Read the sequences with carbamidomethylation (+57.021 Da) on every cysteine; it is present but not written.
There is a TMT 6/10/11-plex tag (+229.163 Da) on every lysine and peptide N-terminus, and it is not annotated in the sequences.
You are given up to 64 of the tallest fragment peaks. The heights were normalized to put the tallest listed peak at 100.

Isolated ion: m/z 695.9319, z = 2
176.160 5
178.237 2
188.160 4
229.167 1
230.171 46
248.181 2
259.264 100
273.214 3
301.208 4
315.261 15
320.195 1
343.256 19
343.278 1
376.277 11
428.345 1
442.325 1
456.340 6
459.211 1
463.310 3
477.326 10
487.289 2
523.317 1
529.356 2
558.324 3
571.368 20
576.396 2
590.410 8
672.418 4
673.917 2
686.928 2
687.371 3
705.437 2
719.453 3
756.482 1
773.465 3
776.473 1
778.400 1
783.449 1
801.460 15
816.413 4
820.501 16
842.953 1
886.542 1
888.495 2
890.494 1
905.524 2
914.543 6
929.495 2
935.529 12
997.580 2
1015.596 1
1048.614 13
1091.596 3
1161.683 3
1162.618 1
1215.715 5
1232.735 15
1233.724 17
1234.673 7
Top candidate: IIDTEITK, 99%
PTMs: only the fixed ones; Molecular formula: C57[13C]8H113N11[15N]2O19; Theoretical neutral mass: 1389.8485 Da; Intensity explained: 50%; Backbone bonds with an ion: 7 of 7; Measured neutral mass: 1389.849 Da
Fragment assignments: 376.277 is y1, 477.326 is y2, 590.410 is y3, 719.453 is y4, 820.501 is y5, 935.529 is y6, 1048.614 is y7, 343.256 is b1, 456.340 is b2, 571.368 is b3, 672.418 is b4, 801.460 is b5, 914.543 is b6, 1015.596 is b7, 783.449 is b5-H2O, 997.580 is b7-H2O, 315.261 is a1, 428.345 is a2, 773.465 is a5, 886.542 is a6, 686.928 is precursor-H2O++, 459.211 is int IDTE, 230.171 is intact tag

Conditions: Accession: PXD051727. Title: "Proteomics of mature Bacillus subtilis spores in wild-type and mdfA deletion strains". Sample organism: Bacillus subtilis PY79. Recorded for this sample: strain: PY79; material: mature spores; extract: high pH reversed-phase peptide fraction; fraction: 4. Proteolytic enzyme: trypsin. Instrument = Orbitrap Fusion.